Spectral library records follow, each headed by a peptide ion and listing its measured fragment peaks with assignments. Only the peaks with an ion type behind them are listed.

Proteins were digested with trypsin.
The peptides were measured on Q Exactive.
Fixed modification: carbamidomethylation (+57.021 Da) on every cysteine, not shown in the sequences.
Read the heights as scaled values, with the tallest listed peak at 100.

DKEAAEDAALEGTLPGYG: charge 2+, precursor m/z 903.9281
127.0859 3 PG-CO internal
136.0759 20 imm Y
155.0819 30 PG internal
221.0925 8 y2-H2O
239.1031 23 y2
243.1343 3 LE internal
296.1250 7 y3
318.1455 24 PGY internal
373.1724 3 b3
393.1773 100 y4
444.2105 5 b4
506.2631 6 y5
759.3169 6 b7
812.3425 3 b8-H2O
830.3538 3 b8
901.3904 20 b9
1014.4789 7 b10
1143.5178 6 b11
1200.5317 3 b12
1283.5828 18 b13-H2O
1301.5894 6 b13
1396.6591 10 b14-H2O
1414.6646 5 b14
Posterior probability: 99%